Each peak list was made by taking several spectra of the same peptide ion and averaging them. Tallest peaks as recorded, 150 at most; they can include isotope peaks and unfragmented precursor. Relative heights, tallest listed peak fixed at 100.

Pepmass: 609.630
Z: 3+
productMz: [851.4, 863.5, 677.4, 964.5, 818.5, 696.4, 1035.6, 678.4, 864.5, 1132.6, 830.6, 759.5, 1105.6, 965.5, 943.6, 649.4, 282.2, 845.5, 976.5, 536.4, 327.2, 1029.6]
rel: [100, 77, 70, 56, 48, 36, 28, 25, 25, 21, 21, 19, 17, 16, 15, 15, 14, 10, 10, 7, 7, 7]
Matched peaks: b_6-H2O 677.4; b_6-H2O iso1 678.4; y_15++ 845.5; y_7 851.4; b_8 863.5; b_8 iso1 864.5; y_8 964.5; y_8 iso1 965.5; b_9 976.5; y_9 1035.6; b_10 1105.6; y_10 1132.6
Sequence: HLEDSLPALESETTER, probability 90%
Modified residues: none; Formula: C76H123N21O31; Calculated mass: 1825.8694 Da; Share of listed intensity explained: 71%; Backbone bonds with an ion: 6 of 15; Residues whose order the peaks leave open: L2-L6, S11-R16

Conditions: Sample organism: Zea mays. How were the ions fragmented? By HCD. Fragment masses are of low resolution, good to about 0.5 m/z.